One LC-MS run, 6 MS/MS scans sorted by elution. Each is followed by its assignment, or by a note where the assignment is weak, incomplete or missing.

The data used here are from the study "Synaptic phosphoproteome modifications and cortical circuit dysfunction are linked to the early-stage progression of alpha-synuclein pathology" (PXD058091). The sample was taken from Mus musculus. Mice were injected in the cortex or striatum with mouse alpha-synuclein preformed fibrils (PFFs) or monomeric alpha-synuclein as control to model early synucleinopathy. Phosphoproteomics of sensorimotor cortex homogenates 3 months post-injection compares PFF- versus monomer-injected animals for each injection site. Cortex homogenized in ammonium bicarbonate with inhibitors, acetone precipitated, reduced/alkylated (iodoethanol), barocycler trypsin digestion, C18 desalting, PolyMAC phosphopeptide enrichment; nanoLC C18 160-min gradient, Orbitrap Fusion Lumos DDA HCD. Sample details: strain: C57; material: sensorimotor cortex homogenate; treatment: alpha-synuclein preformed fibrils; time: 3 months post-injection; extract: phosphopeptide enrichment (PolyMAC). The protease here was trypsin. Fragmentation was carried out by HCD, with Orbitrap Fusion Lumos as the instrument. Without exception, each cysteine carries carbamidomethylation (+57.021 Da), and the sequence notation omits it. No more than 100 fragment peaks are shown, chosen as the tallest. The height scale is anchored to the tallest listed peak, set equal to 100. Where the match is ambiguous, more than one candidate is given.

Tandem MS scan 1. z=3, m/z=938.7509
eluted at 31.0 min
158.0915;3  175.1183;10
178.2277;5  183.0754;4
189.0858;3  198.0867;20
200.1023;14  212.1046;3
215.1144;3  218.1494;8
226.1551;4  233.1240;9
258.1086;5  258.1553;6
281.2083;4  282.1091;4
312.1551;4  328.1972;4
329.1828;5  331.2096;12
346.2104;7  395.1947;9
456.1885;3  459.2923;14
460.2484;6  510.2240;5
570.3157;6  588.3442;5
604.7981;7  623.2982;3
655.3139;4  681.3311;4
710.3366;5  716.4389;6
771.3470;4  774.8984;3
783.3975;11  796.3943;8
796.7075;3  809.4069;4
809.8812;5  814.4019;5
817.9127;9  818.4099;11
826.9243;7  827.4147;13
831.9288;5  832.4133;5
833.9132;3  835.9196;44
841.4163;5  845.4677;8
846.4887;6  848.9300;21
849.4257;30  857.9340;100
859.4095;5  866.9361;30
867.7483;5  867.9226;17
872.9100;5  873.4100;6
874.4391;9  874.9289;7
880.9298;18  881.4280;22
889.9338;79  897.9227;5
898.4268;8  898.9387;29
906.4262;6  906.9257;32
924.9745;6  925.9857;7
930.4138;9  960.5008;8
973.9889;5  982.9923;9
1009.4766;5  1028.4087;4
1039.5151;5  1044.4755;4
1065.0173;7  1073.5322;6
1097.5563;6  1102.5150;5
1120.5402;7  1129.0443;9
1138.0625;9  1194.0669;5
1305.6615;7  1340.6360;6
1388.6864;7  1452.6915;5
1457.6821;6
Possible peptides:
#1 GS[+79.9663]AQES[+79.9663]LDTISPKN[+0.9840]QHDEKELQAK [70%]
#2 GS[+79.9663]AQES[+79.9663]LDTISPKNQ[+0.9840]HDEKELQAK [15%]
#3 something unlisted [15%]
Protein: Microtubule-associated protein 2 (Map2, P20357)
Assignments, taking the likeliest candidate: 218.15 y2 | 346.21 y3 | 459.29 y4 | 588.34 y5 | 716.44 y6 | 845.47 y7 | 960.50 y8 | 1097.56 y9 | 1340.64 y11 | 783.40 y13++ | 826.92 y14++ | 328.20 y3-H2O | 329.18 y3-NH3 | 570.32 y5-H2O | 604.80 y10-NH3++ | 774.90 y13-NH3++ | 817.91 y14-H2O++ | 818.41 y14-NH3++ | 874.44 y15-H2O++ | 874.93 y15-NH3++ | 924.97 y16-H2O++ | 982.99 y17-NH3++ | 1039.52 y18-NH3++ | 198.09 b3-H3PO4

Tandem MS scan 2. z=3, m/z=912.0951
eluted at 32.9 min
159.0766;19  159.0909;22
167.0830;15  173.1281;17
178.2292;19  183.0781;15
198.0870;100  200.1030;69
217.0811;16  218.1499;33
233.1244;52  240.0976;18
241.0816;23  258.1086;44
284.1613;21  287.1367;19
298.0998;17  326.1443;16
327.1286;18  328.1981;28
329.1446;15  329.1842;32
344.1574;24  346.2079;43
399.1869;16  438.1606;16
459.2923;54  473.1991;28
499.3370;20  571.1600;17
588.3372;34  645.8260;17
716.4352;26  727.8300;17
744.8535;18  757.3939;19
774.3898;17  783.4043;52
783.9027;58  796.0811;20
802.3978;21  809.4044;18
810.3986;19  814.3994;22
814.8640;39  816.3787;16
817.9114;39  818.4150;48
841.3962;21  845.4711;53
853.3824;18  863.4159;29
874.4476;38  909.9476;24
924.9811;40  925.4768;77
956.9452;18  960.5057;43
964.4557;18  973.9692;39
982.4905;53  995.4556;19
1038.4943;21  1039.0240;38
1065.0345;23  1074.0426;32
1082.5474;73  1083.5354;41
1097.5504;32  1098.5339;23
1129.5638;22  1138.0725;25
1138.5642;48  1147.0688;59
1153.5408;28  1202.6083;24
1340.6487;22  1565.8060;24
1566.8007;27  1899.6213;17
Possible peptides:
#1 GSAQES[+79.9663]LDTISPKN[+0.9840]QHDEKELQAK [75%]
#2 GSAQES[+79.9663]LDTISPKNQ[+0.9840]HDEKELQAK [15%]
Protein: Microtubule-associated protein 2 (Map2, P20357)
Assignments, taking the likeliest candidate: 218.15 y2 | 346.21 y3 | 459.29 y4 | 588.34 y5 | 716.44 y6 | 845.47 y7 | 960.51 y8 | 1097.55 y9 | 1340.65 y11 | 1565.81 y13 | 783.40 y13++ | 344.16 b4 | 473.20 b5 | 328.20 y3-H2O | 329.18 y3-NH3 | 774.39 y13-H2O++ | 817.91 y14-H2O++ | 818.42 y14-NH3++ | 874.45 y15-H2O++ | 924.98 y16-H2O++ | 925.48 y16-NH3++ | 982.49 y17-H2O++ | 1039.02 y18-H2O++ | 1082.55 y19-H3PO4++ | 1147.07 y20-H3PO4++ | 198.09 b3-H2O | 326.14 b4-H2O | 327.13 b4-NH3 | 159.08 int. SA | 200.10 int. AQ | 217.08 int. DT | 240.10 int. QE-H2O | 258.11 int. QE | 287.14 int. SAQ | 329.14 int. AQE | 783.90 y13++ isotope | 1566.80 y13 isotope

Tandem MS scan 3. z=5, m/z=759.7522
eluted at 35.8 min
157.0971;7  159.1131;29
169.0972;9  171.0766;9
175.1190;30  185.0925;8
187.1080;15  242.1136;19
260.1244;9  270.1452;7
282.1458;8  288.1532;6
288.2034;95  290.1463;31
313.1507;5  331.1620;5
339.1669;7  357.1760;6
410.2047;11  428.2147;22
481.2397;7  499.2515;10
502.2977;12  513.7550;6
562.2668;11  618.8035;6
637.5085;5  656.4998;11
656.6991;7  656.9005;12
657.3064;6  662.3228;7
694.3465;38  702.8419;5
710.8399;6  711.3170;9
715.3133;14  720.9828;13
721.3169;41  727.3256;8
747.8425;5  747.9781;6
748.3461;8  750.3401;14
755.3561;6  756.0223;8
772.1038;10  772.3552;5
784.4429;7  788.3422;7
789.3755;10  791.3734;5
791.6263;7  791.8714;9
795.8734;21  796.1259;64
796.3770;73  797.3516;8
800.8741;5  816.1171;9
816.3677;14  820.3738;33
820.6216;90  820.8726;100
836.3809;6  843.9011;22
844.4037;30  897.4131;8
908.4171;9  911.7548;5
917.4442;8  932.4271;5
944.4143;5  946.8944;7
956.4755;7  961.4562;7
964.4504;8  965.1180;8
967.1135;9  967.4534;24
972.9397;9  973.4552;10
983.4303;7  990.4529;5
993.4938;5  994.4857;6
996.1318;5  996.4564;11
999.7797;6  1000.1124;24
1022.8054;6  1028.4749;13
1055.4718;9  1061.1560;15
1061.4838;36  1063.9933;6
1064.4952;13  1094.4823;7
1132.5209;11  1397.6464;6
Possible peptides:
#1 SVTSAAPPS[+79.9663]PATTHQHSLEEPSN[+0.9840]GIRESAPSGKDDR [90%]
Formula: C153H245N48O63P | Protein: A-kinase anchor protein 5 (Akap5, D3YVF0)
Assignments: 175.12 y1 | 290.15 y2 | 339.17 y6++ | 932.43 y9 | 1061.48 y10 | 694.35 y13++ | 843.90 y16++ | 908.42 y17++ | 972.94 y18++ | 1061.16 y29+++ | 187.11 b2 | 288.15 b3 | 990.45 b19++ | 964.45 y18-NH3++ | 1063.99 y20-H2O++ | 1064.50 y20-NH3++ | 1132.52 y21-H2O++ | 169.10 b2-H2O | 270.15 b3-H2O | 357.18 b4-H2O | 428.21 b5-H2O | 499.25 b6-H2O | 748.35 b15-H2O++ | 1094.48 b21-H2O++ | 159.11 a2 | 242.11 int. PSG | 260.12 int. TSA | 313.15 int. APSG | 331.16 int. TSAA | 844.40 y16++ isotope

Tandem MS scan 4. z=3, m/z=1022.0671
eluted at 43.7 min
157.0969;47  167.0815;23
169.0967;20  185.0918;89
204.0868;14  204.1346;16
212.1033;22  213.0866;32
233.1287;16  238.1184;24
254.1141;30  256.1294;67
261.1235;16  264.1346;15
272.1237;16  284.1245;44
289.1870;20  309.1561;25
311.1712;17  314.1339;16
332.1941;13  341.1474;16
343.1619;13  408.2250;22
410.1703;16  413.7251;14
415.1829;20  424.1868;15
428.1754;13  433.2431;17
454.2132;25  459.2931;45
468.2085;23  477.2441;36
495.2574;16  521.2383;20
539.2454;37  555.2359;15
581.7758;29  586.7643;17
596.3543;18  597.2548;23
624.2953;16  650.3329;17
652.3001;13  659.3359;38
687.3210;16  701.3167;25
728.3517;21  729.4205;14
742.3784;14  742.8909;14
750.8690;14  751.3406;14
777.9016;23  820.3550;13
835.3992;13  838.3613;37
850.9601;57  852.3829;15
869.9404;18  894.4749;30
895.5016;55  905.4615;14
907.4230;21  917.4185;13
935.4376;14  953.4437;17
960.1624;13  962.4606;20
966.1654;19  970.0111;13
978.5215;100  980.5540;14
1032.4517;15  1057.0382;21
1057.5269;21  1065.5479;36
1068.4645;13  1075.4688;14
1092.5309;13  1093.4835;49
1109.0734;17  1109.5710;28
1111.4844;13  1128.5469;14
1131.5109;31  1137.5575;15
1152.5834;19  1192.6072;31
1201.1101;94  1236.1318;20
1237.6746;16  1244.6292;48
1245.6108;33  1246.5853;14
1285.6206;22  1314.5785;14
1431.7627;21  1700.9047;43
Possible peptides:
#1 LGEDPYYTENGGGQGYSS[+79.9663]GPGAS[+79.9663]PETQGK at M+1 [40%]
#2 LGEDPYYTENGGGQGYS[+79.9663]SGPGAS[+79.9663]PETQGK at M+1 [40%]
#3 something unlisted [20%]
The peaks do not settle the modification site.
Assignments, taking the likeliest candidate: 204.13 y2 | 332.19 y3 | 433.24 y4 | 659.34 y6 | 415.18 b4 | 838.36 b7 | 1068.46 b9 | 728.35 y7-H3PO4 | 477.24 y10-H3PO4++ | 820.36 b7-H2O

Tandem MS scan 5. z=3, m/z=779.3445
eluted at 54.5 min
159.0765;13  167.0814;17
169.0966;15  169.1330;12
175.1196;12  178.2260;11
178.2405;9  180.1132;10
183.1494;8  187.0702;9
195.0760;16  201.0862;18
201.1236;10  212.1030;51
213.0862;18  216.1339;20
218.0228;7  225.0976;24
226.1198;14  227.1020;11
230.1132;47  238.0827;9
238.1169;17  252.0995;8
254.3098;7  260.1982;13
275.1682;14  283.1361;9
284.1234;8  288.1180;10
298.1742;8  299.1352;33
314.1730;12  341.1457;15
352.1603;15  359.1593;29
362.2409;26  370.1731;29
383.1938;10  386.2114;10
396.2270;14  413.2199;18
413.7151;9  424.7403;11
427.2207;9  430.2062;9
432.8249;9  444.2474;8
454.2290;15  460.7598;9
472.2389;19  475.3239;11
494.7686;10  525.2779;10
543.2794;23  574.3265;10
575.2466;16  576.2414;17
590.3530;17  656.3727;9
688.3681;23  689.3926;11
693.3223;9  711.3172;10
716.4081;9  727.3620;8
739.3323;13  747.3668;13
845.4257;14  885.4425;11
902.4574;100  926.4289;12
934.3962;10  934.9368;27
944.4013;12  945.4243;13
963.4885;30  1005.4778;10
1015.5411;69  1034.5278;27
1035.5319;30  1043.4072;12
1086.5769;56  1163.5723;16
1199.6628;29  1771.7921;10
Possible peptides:
#1 TQS[+79.9663]APNFTDMQANCVDISKK at M+1 [45%]
#2 TQSAPNFT[+79.9663]DMQANCVDISKK at M+1 [40%]
#3 TQSAPNFT[+79.9663]DMQ[+0.9840]ANCVDISKK [5%]
Protein: Oxysterol-binding protein-related protein 6 (Osbpl6, Q8BXR9)
Assignments, taking the likeliest candidate: 362.24 y3 | 475.32 y4 | 590.35 y5 | 963.49 y8 | 1034.53 y9 | 230.11 b2 | 212.10 b2-H2O | 213.09 b2-NH3 | 299.14 b3-H3PO4 | 370.17 b4-H3PO4 | 944.40 b9-H3PO4 | 430.21 int. APNF | 444.25 int. DISK | 575.25 int. PNFTD | 1035.53 y9 isotope

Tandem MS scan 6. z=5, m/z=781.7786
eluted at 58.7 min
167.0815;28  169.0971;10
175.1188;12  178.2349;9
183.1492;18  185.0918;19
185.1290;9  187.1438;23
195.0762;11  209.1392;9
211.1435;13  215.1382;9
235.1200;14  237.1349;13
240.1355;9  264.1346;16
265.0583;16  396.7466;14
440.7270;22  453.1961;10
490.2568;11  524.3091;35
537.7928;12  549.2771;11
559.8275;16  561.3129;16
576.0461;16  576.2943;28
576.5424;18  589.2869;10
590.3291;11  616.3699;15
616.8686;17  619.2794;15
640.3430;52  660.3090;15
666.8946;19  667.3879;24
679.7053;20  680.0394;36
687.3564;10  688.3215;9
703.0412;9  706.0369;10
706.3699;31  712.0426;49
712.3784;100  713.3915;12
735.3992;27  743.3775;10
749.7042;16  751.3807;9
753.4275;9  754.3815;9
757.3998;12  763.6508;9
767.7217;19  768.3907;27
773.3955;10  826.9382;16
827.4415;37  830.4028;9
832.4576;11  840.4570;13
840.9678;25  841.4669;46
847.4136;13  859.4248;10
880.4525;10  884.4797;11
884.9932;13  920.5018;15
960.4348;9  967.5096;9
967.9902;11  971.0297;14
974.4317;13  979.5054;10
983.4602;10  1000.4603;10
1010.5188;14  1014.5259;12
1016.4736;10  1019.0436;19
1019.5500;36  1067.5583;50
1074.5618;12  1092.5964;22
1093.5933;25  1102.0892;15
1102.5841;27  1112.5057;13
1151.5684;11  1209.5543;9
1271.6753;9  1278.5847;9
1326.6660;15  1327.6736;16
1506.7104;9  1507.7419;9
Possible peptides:
#1 IAKT[+79.9663]PS[+79.9663]PPEEPSPLPS[+79.9663]PTASPNHTLAPASPAPVRPR [70%]
#2 IAKT[+79.9663]PS[+79.9663]PPEEPSPLPSPTAS[+79.9663]PNHTLAPASPAPVRPR [5%]
#3 something unlisted [25%]
The peaks do not settle the modification site.
Assignments, taking the likeliest candidate: 175.12 y1 | 396.75 y7++ | 524.31 y10++ | 559.83 y11++ | 616.37 y12++ | 666.89 y13++ | 840.97 y16++ | 884.48 y17++ | 1019.04 y20++ | 679.71 y20+++ | 767.72 y22+++ | 185.13 b2 | 832.46 y16-NH3++ | 1102.09 y22-H3PO4++ | 660.31 b6-H3PO4 | 983.46 b9-H3PO4 | 1112.51 b10-H3PO4 | 1209.55 b11-H3PO4 | 1506.71 b14-H3PO4 | 616.87 y12++ isotope | 680.04 y20+++ isotope | 841.47 y16++ isotope | 1019.55 y20++ isotope | 1102.58 y22-H3PO4++ isotope